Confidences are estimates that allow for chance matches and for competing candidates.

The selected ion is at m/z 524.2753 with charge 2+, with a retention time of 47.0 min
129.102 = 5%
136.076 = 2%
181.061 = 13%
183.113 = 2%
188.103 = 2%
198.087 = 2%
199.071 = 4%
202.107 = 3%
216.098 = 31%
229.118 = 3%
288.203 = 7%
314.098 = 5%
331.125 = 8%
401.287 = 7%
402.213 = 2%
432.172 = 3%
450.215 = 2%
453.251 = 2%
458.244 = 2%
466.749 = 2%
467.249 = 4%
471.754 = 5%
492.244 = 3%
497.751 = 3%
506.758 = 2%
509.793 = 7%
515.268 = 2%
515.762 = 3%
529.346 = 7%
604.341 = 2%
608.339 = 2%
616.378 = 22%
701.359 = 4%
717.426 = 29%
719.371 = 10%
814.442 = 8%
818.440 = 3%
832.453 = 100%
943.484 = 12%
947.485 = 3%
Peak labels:
288.20  y2
401.29  y3
529.35  y4
616.38  y5
717.43  y6
832.45  y7
216.10  b2
331.13  b3
432.17  b4
814.44  y7-H2O
943.48  y8-NH3
471.75  y8-H2O++
198.09  b2-H2O
199.07  b2-NH3
314.10  b3-NH3
450.22  b8-NH3++
188.10  a2
515.27  parent-H2O++
515.76  parent-NH3++
Rank 1: SQDTSQLRI
Certainty: 99%
Not ruled out: none close
Precursor error: +0.4 ppm | Matched intensity: 77% | Protein match: von Willebrand factor A domain-containing protein 5A (VWA5A, O00534) | Measured neutral mass: 1046.536 Da

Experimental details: Species: Homo sapiens. Sample details: extract: HLA-I bound peptides (immunoprecipitation). Protease digestion: not performed. MS2 spectra: HCD, acquired on Orbitrap Fusion Lumos.